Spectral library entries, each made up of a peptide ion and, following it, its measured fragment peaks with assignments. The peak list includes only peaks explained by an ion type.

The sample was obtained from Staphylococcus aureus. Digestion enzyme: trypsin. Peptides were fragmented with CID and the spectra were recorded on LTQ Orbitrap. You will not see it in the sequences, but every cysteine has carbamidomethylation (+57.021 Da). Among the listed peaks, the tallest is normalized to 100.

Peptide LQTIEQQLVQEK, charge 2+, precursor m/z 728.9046
720.3986	100% <p-NH3++>
719.8998	99% <p-H2O++>
1215.6584	85% <y10>
1001.5220	52% <y8>
503.2836	41% <y4>
1053.5934	40% <b9>
1114.6085	33% <y9>
1310.6976	26% <b11>
872.4810	25% <y7>
616.3682	20% <y5>
404.2140	19% <y3>
242.1499	16% <b2>
954.5277	15% <b8>
How sure: high, 99%

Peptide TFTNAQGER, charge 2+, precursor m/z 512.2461
503.2417	100% <p-H2O++>
775.3700	59% <y7>
221.1285	18% <a2>
249.1237	16% <b2>
361.1837	11% <y3>
674.3228	10% <y6>
489.2427	8% <y4>
560.2788	6% <y5>
758.3448	4% <y7-NH3>
379.1838	4% <y7-H2O++>
388.1881	4% <y7++>
663.3042	3% <b6>
350.1718	3% <b3>
535.2495	2% <b5>
175.1183	2% <y1>
304.1608	1% <y2>
How sure: high, 99%

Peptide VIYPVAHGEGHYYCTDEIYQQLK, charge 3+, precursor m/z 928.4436
1204.5531	100% <y20++>
857.7251	78% <y21+++>
1286.0852	77% <y21++>
803.3716	47% <y12-H2O++>
1297.6107	26% <y10>
1052.9805	24% <b18++>
1071.4736	20% <y17++ isotope>
1002.4492	20% <y16++>
1135.0104	19% <b19++ isotope>
1461.6774	19% <y11 isotope>
909.4059	18% <y14++>
1137.5764	18% <y9>
679.3792	16% <y5>
1460.6755	15% <y11>
921.5064	14% <y7>
1277.5701	13% <y21-NH3++>
662.8329	13% <b12++ isotope>
662.3317	13% <b12++>
743.8598	13% <b13++>
1070.9745	12% <y17++>
1319.0905	10% <b22++>
1134.5139	10% <b19++>
1262.5767	10% <b21++>
1106.4835	10% <y18++>
How sure: high, 99%